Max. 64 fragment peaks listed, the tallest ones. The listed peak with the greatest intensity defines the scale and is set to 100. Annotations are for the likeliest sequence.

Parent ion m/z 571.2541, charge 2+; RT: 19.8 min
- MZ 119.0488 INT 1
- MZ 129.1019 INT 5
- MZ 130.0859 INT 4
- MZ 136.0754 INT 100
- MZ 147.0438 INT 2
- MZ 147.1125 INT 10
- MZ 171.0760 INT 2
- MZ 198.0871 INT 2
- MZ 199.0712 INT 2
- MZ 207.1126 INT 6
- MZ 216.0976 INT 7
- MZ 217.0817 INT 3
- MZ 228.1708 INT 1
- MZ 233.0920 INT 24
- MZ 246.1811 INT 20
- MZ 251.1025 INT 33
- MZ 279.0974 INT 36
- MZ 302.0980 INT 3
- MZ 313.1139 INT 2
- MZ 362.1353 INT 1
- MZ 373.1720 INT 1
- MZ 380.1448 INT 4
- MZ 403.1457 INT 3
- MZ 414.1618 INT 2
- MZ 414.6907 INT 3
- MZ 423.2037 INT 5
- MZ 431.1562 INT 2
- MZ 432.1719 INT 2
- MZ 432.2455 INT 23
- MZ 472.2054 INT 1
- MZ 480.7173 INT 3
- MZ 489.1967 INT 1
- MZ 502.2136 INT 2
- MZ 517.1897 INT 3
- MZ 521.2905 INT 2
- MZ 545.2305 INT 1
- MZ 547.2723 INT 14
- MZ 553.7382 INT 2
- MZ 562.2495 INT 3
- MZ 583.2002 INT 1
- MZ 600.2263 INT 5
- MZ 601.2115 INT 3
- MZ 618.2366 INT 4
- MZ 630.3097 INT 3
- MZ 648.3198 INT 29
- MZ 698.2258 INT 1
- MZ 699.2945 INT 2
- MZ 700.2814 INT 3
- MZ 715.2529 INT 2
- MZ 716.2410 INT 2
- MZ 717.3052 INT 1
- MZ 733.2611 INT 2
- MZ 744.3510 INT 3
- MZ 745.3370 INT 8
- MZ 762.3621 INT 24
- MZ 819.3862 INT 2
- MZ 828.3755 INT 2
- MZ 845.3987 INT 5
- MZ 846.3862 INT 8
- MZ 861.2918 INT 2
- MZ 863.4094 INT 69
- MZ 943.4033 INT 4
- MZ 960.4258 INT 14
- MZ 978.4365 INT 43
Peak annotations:
147.1125: y(1)+
246.1811: y(2)+
432.2455: y(4)+
547.2723: y(5)+
648.3198: y(6)+
762.3621: y(7)+
863.4094: y(8)+
978.4365: y(9)+
279.0974: b(2)+
380.1448: b(3)+
129.1019: y(1)-H2O+
130.0859: y(1)-NH3+
228.1708: y(2)-H2O+
630.3097: y(6)-H2O+
744.3510: y(7)-H2O+
745.3370: y(7)-NH3+
373.1720: y(7)-NH3++
845.3987: y(8)-H2O+
846.3862: y(8)-NH3+
423.2037: y(8)-H2O++
960.4258: y(9)-H2O+
480.7173: y(9)-H2O++
362.1353: b(3)-H2O+
251.1025: a(2)+
562.2495: parent-H2O++
198.0871: internal TN-H2O
199.0712: internal DT-H2O
216.0976: internal TN
217.0817: internal DT
302.0980: internal DGE
403.1457: internal TDGE
432.1719: internal DTNT
136.0754: imm Y
Top candidate: YDTNTDGEVK
Probability: 99%
Lower-ranked matches: n/a
Modifications: none
Formula: C47H72N12O21
Theoretical neutral mass: 1140.4935 Da
Bonds covered: 8 of 9
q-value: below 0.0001
Observed mass: 1140.494 Da
Order taken from the database: G7-E8

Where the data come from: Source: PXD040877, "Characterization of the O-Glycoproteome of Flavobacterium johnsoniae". The sample is from Flavobacterium johnsoniae UW101. Experimental condition: strain: UW101; extract: SDS-PAGE gel bands, trypsin digest. Proteins were subjected to digestion with trypsin. Mass spectrometer: Orbitrap Fusion Lumos.